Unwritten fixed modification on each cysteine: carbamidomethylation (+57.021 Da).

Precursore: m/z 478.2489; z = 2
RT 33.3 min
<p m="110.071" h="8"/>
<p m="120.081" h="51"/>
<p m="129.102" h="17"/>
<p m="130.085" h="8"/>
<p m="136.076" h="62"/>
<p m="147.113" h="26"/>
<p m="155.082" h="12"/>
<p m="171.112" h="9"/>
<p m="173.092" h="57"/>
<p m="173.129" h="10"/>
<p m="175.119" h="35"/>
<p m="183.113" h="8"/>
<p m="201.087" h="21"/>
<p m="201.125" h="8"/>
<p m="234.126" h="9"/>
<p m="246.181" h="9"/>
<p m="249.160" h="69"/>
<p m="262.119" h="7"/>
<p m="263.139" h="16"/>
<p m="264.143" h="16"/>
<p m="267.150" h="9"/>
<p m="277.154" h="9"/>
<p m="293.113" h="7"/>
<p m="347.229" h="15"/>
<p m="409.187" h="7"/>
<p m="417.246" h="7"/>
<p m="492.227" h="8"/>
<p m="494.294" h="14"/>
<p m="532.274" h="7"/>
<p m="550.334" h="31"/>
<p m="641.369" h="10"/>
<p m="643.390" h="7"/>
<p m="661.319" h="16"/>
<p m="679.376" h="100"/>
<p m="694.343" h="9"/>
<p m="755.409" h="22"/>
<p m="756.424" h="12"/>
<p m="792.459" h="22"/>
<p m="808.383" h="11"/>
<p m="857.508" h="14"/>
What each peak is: 147.113 -> y1; 246.181 -> y2; 347.229 -> y3; 494.294 -> y4; 641.369 -> y5; 755.409 -> y6; 201.087 -> b2; 129.102 -> y1-H2O; 130.085 -> y1-NH3; 173.092 -> a2; 409.187 -> int(NFF); 120.081 -> immonium F
Candidate: AENFFTVK
Chance of being right: 0.99
Elemental formula: C45H66N10O13; Calculated mass: 954.4811 Da; Matched intensity: 32%; Backbone bonds with an ion: 6 of 7; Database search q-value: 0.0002; Precursor neutral mass: 954.483 Da; Order not fixed by the main ion series: A1-E2

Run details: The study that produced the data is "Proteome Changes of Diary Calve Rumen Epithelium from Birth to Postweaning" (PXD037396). Material from Bos taurus was analysed. Recorded for this sample: strain: Holstein; material: rumen epithelium. Proteins were digested with trypsin. Setup: Q Exactive HF, HCD.